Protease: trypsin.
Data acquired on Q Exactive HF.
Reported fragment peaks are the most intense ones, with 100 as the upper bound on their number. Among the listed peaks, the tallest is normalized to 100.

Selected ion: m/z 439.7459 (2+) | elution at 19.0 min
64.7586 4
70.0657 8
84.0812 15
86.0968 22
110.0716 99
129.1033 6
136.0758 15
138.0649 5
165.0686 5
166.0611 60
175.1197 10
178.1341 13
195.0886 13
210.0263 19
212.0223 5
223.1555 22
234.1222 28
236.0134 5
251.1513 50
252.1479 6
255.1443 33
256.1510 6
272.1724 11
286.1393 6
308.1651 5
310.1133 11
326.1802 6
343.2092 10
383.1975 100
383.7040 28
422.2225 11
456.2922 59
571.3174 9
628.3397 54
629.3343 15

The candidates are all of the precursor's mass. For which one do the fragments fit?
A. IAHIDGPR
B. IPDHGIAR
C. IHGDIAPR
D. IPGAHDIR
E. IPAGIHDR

C. Matched fragment ions of the b and y series: 3 for A, 2 for B, 8 for C, 2 for D and 2 for E.

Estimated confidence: confident, 99%
Peak labels: 70.07 imm P; 86.10 imm L/I; 110.07 imm H; 175.12 y1; 195.09 int HG; 223.16 a2; 251.15 b2; 255.14 y2-NH3; 272.17 y2; 286.14 int GDI; 310.11 int HGD; 326.18 y3-NH3; 343.21 y3; 383.20 y7 2+; 456.29 y4; 571.32 y5; 628.34 y6